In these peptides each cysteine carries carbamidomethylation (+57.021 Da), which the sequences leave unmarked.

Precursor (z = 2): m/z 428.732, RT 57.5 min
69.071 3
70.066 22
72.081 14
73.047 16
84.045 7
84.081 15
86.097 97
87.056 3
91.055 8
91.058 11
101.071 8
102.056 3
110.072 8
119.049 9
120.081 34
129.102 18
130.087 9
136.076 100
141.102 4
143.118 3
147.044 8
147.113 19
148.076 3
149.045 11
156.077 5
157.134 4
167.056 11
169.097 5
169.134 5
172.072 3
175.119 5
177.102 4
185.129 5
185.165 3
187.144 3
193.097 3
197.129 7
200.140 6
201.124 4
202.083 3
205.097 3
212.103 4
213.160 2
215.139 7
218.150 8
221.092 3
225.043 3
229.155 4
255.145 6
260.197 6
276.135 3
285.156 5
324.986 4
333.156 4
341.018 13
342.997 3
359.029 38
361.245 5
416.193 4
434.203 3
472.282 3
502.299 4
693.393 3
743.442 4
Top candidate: YGFQTLK (0.95)
Modified residues: none | Formula: C41H61N9O11 | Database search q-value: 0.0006 | Measured neutral mass: 855.449 Da
Peak identities:
147.113,y1
260.197,y2
361.245,y3
693.393,y6
221.092,b2
129.102,y1-H2O
130.087,y1-NH3
472.282,y4-NH3
193.097,a2
177.102,internal GF-CO
187.144,internal TL-CO
197.129,internal TL-H2O
205.097,internal GF
215.139,internal TL
276.135,internal FQ
333.156,internal GFQ
434.203,internal GFQT
84.045,immonium Q-NH3
84.081,immonium K-NH3
86.097,immonium L/I
101.071,immonium Q
120.081,immonium F
136.076,immonium Y

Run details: The sample was taken from Staphylococcus aureus. Recorded for this sample: strain: SA191REV (sequence type 239); material: cells; medium: LB. Cleaved with trypsin. Instrument | Q Exactive HF.